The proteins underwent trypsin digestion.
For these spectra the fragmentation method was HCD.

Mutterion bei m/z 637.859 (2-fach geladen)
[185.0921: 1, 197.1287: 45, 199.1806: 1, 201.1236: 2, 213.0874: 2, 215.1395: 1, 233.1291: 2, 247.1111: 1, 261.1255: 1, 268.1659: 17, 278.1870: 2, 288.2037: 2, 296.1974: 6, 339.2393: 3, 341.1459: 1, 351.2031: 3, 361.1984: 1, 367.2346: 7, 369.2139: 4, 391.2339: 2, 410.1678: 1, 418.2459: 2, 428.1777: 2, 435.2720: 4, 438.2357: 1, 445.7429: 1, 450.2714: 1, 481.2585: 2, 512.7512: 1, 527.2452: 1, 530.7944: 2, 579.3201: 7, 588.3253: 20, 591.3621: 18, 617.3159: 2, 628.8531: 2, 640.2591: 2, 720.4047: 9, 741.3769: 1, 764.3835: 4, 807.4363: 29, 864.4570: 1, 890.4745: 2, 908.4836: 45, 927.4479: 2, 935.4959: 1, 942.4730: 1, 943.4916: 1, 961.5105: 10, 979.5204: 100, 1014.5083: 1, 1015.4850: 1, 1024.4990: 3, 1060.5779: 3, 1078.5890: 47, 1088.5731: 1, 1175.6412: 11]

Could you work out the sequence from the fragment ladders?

The neutral mass calculated from the precursor m/z 637.859 and charge 2+ is 1273.703 Da.

y series, read from the C-terminus, beginning at water plus a proton (19.018):
y2 288.2037: +269.1859 = possibly L/I + R (order not shown)
y3 435.2720: +147.0683 = F
y 591.3621: +156.0901 = possibly R, or G + V (order not shown)
y 720.4047: +129.0426 = E
y 807.4363: +87.0316 = S
y 908.4836: +101.0473 = T
y 979.5204: +71.0368 = A
y 1078.5890: +99.0686 = V
y 1175.6412: +97.0522 = P
The last y ion falls 99.07 short of MH+, which corresponds to V

b series (read from the N-terminus; start 1.007, a proton):
b2 197.1287: +196.1214 = possibly P + V (order not shown)
b3 296.1974: +99.0687 = V
b4 367.2346: +71.0372 = A
b 741.3769: +374.1423 = a gap, left open

Given the precursor mass, the b ion at 741.3769 and the y ion at 591.3621 break bonds that are 57.02 apart: G
Given the precursor mass, the b ion at 741.3769 and the y ion at 435.2720 break bonds that are 99.07 apart: V

Reading, N- to C-terminus: VPVATSEGVF[gap 269.1859] (unresolved stretches are given as masses).

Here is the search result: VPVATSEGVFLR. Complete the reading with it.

269.1859: LR, 269.185 by calculation
The peptide's calculated mass is 1273.703 Da.

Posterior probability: 0.99
Fragment ions: 288.2037 -> y2 +LR, 435.2720 -> y3 +F, 591.3621 -> y5 +GV, 720.4047 -> y6 +E, 807.4363 -> y7 +S, 908.4836 -> y8 +T, 979.5204 -> y9 +A, 1078.5890 -> y10 +V, 1175.6412 -> y11 +P, 588.3253 -> y11^2, 197.1287 -> b2 +VP, 296.1974 -> b3 +V, 367.2346 -> b4 +A, 741.3769 -> b8, 418.2459 -> y3-NH3, 890.4745 -> y8-H2O, 445.7429 -> y8-H2O^2, 961.5105 -> y9-H2O, 481.2585 -> y9-H2O^2, 1060.5779 -> y10-H2O, 530.7944 -> y10-H2O^2, 579.3201 -> y11-H2O^2, 278.1870 -> b3-H2O, 450.2714 -> b5-H2O, 339.2393 -> a4, 628.8531 -> parent-H2O^2, 268.1659 -> int PVA, 369.2139 -> int PVAT